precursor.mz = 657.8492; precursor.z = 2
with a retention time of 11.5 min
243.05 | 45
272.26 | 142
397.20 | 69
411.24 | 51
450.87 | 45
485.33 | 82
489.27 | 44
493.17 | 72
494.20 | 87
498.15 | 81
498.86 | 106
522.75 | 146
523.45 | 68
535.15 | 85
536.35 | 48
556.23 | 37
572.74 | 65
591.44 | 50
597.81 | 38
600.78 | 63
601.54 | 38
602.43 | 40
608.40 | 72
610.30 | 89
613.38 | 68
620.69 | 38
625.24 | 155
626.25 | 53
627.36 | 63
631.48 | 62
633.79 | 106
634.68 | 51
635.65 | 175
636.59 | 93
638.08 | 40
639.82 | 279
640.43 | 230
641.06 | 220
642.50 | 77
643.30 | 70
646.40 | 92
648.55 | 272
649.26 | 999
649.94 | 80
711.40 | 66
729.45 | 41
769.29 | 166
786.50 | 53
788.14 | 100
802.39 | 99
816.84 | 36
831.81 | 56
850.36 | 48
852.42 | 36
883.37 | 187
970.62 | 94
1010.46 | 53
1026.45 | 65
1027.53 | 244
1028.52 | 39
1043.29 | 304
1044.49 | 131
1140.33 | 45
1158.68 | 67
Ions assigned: {"y2": 272.26, "y5": 642.50, "y6": 729.45, "y7": 786.50, "y8++": 450.87, "y9++": 494.20, "y12++": 600.78, "b12": 1043.29, "y3-NH3": 411.24, "y5-NH3": 625.24, "y6-H2O": 711.40, "y7-NH3": 769.29, "y8-NH3": 883.37, "y9-H2O++": 485.33, "y10-NH3": 1027.53, "b6-H2O": 397.20, "a4": 243.05, "p-H2O++": 649.26, "y5-NH3 iso1": 626.25, "y10-NH3 iso1": 1028.52}
Match: GGGVGSNGSTLRPR
Assignment confidence: secure
Alternatives: none found
Theoretical neutral mass: 1313.6800 Da; Precursor mass error: +2.9 ppm; Intensity explained: 44%; From protein: Vitamin B12-dependent ribonucleotide reductase (C8U37_11010, A0A2T5IJT7); Residues: 201-214; Organism: Trichococcus patagoniensis; Observed mass: 1313.684 Da

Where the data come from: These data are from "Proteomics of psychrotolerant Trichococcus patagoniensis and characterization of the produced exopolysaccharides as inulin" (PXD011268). The sample derives from Trichococcus patagoniensis. The sample: strain: DSM 18806T; material: cells; treatment: growth at 30 °C; extract: French press lysate, in-gel tryptic digest; fraction: gel slice a. Proteins were digested with trypsin. How were the spectra acquired? On LTQ Orbitrap, using CID. Expect fragment mass errors of up to 0.5 m/z.